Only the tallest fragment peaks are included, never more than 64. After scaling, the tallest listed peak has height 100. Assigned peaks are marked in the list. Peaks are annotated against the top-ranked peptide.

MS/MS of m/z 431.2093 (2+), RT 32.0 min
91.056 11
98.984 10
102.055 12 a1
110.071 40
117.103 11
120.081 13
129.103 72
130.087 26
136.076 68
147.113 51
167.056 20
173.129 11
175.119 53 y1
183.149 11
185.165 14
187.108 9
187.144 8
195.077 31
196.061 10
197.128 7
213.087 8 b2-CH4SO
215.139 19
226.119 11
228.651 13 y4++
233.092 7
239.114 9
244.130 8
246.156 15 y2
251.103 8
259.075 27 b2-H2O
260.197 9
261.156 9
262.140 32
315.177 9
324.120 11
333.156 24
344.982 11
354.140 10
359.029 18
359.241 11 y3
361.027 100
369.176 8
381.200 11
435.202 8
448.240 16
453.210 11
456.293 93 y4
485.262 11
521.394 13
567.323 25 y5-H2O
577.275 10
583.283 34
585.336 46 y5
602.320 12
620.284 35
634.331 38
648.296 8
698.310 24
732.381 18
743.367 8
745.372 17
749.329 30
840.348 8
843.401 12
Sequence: EM[Oxidation]EPLAR (confidence 0.85) or HTDVFDK (confidence 0.10)
Precursor mass error: -2.5 ppm | Bonds covered: 5 of 6

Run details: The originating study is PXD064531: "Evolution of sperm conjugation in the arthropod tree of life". Sample conditions: organism: Cuerna striata; material: spermatostyles (pooled from several males); extract: SDS-PAGE gel slice, in-gel tryptic digest; fraction: gel slice 2. The proteins were cleaved with trypsin. Data acquired on Orbitrap Fusion Lumos.